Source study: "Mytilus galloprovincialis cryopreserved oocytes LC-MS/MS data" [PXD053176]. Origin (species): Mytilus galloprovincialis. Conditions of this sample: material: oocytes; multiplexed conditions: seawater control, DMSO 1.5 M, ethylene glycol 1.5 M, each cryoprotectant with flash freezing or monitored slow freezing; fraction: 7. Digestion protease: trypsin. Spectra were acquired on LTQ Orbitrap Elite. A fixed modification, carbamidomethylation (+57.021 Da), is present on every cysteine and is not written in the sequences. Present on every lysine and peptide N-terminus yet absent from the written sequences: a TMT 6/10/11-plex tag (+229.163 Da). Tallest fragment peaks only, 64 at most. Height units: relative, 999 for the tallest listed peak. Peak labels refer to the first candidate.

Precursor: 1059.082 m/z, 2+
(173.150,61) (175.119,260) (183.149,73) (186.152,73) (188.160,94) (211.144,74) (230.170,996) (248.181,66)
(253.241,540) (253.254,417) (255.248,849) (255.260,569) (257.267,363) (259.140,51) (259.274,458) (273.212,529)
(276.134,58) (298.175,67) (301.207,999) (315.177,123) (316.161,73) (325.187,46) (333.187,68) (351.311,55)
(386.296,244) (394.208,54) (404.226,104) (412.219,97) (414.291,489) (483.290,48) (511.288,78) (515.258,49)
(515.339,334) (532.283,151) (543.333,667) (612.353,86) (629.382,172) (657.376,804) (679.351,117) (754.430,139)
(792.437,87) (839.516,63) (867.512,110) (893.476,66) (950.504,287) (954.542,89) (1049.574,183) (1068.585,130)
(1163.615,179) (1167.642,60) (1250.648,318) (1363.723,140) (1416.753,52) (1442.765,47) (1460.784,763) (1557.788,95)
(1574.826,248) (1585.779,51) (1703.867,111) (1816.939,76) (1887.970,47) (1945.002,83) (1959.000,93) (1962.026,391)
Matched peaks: 175.119 [y1], 333.187 [y3], 404.226 [y4], 532.283 [y6], 679.351 [y7], 792.437 [y8], 893.476 [y9], 950.504 [y10], 1049.574 [y11], 1163.615 [y12], 1250.648 [y13], 1363.723 [y14], 1460.784 [y15], 1574.826 [y16], 1703.867 [y17], 1816.939 [y18], 301.207 [b1], 414.291 [b2], 543.333 [b3], 657.376 [b4], 754.430 [b5], 867.512 [b6], 954.542 [b7], 1068.585 [b8], 259.140 [y2-NH3], 315.177 [y3-H2O], 316.161 [y3-NH3], 515.258 [y6-NH3], 1442.765 [y15-H2O], 1557.788 [y16-NH3], 273.212 [a1], 386.296 [a2], 515.339 [a3], 629.382 [a4], 839.516 [a6], 183.149 [internal PL-CO], 211.144 [internal PL], 276.134 [internal FGA], 298.175 [internal PLS], 325.187 [internal NPL], 412.219 [internal NPLS], 511.288 [internal PLSNV], 230.170 [intact tag]
Candidate: ALENPLSNVGTLFGAAGTR
Reliability: 0.99
Modified residues: only the fixed ones | Formula: C90[13C]4H154N25[15N]O29 | Monoisotopic mass: 2116.1480 Da | Matched intensity: 69% | Backbone bonds with an ion: 16 of 18 | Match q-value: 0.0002 | Species: Mytilus galloprovincialis | Measured neutral mass: 2116.149 Da | Residues the ladder does not order: G14-A15, G17-T18